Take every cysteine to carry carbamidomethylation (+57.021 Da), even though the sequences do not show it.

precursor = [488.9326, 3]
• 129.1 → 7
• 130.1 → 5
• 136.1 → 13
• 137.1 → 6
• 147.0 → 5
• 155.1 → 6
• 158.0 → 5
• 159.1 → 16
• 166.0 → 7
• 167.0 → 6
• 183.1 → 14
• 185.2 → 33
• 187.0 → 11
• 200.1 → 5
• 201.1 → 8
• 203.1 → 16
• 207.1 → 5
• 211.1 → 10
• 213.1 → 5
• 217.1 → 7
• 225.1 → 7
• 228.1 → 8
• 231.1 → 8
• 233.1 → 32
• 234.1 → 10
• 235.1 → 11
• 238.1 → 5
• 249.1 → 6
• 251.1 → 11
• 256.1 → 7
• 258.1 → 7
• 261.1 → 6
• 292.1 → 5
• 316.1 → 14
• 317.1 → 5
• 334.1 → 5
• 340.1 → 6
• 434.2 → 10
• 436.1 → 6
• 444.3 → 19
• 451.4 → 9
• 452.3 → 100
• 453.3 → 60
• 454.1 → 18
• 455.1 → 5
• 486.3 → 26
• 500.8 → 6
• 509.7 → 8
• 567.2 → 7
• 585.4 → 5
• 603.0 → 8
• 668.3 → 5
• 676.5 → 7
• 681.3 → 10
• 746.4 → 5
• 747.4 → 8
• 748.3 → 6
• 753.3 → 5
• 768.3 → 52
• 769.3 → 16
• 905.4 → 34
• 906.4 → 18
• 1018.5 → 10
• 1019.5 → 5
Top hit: IFSVIHSNDPVAR(+10) [high]
PTMs: a heavy SILAC label on R13 | Chemical formula: C59[13C]6H103N15[15N]4O19 | Theoretical neutral mass: 1463.7760 Da | Mass error: -0.0 ppm | Explained intensity: 49% | Protein: Integrator complex subunit 7 (INTS7, Q9NVH2) | Organism: Homo sapiens
What each peak is: 185.2 is y1, 233.1 is a2, 256.1 is y2, 261.1 is b2, 434.2 is y4-18, 444.3 is y8-18^2+, 451.4 is y12^3+, 452.3 is y4, 500.8 is y9-18^2+, 509.7 is y9^2+, 567.2 is y5, 603.0 is y11^2+, 676.5 is y12^2+, 681.3 is y6, 768.3 is y7, 769.3 is y7 13C, 905.4 is y8, 906.4 is y8 13C, 1018.5 is y9, 1019.5 is y9 13C

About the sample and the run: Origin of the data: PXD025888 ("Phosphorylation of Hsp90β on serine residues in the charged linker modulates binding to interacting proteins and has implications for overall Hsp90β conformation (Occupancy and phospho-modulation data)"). This one is from Homo sapiens. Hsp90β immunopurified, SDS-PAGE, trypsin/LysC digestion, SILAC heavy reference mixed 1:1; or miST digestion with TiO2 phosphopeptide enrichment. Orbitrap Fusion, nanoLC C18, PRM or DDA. Mass spectrometer used: Orbitrap Fusion. Expect fragment mass errors of up to 0.5 m/z.